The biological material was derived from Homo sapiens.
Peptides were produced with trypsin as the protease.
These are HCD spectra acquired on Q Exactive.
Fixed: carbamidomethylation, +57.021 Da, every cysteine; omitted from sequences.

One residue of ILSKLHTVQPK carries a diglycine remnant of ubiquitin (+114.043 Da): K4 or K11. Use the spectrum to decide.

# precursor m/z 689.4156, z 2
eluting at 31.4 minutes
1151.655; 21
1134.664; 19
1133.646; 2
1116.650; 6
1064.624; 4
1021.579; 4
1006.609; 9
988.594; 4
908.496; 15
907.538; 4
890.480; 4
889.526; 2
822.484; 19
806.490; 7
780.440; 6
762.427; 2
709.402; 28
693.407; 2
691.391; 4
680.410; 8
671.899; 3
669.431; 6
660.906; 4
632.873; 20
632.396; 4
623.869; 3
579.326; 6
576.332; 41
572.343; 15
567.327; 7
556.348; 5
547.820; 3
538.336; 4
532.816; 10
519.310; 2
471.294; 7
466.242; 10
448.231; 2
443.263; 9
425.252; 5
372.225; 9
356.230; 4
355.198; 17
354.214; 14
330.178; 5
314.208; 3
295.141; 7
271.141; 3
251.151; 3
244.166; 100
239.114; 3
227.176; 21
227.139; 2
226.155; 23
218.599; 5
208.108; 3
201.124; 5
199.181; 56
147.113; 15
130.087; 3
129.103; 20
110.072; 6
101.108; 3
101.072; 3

Site assignment: K4 (ILSK[+114.0429]LHTVQPK). y2 at 244.166, y6 at 709.402 and b9 at 1134.664 can be explained by K4 but not by K11.

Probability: 99%
Annotated peaks:
  147.113 y1
  244.166 y2
  372.225 y3
  471.294 y4
  572.343 y5
  709.402 y6
  822.484 y7
  1064.624 y8
  532.816 y8++
  1151.655 y9
  576.332 y9++
  632.873 y10++
  227.176 b2
  314.208 b3
  556.348 b4
  669.431 b5
  806.490 b6
  907.538 b7
  1006.609 b8
  1134.664 b9
  129.103 y1-H2O
  130.087 y1-NH3
  226.155 y2-H2O
  227.139 y2-NH3
  354.214 y3-H2O
  691.391 y6-H2O
  1133.646 y9-H2O
  567.327 y9-H2O++
  623.869 y10-H2O++
  538.336 b4-H2O
  889.526 b7-H2O
  988.594 b8-H2O
  1116.650 b9-H2O
  199.181 a2
  680.410 p-H2O++
  201.124 int. LS
  239.114 int. HT
  251.151 int. LH
  330.178 int. SK[+114.0429]
  356.230 int. K[+114.0429]L
  425.252 int. LSK[+114.0429]-H2O
  443.263 int. LSK[+114.0429]
  466.242 int. HTVQ
  101.072 imm. Q
  101.108 imm. K
  110.072 imm. H